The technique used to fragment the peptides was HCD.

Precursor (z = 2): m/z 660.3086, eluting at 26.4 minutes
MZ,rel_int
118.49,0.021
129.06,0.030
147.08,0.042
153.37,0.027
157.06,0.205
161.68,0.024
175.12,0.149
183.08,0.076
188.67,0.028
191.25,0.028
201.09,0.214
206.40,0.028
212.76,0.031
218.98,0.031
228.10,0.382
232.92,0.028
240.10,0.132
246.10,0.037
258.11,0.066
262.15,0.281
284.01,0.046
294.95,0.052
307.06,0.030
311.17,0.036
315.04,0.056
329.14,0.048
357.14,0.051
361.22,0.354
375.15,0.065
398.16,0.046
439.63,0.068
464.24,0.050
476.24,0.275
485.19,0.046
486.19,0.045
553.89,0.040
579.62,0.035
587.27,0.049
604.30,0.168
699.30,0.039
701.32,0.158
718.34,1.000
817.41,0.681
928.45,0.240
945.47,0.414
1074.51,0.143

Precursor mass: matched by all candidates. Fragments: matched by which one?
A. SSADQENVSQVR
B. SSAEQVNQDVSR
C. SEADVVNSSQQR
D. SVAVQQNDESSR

SSAEQVNQDVSR, listed as B. A count of matched b and y ions gives 3 for A, 11 for B, 1 for C and 2 for D.

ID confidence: high
Fragment matches:
- y6, 718.34
- y7, 817.41
- y8, 945.47
- b3-18, 228.10
- y3, 361.22
- y2, 262.15
- y4, 476.24
- internal AE, 201.09
- b2-18, 157.06
- y5, 604.30
- y6-17, 701.32
- y1, 175.12
- y9, 1074.51
- internal EQ-18, 240.10
- internal AE-18, 183.08
- internal EQ, 258.11
- b4, 375.15
- b4-18, 357.14
- y8-18^2+, 464.24
- y5-17, 587.27
- internal AEQ, 329.14
- b5-18, 485.19
- a2, 147.08
- b7-17, 699.30
- b3, 246.10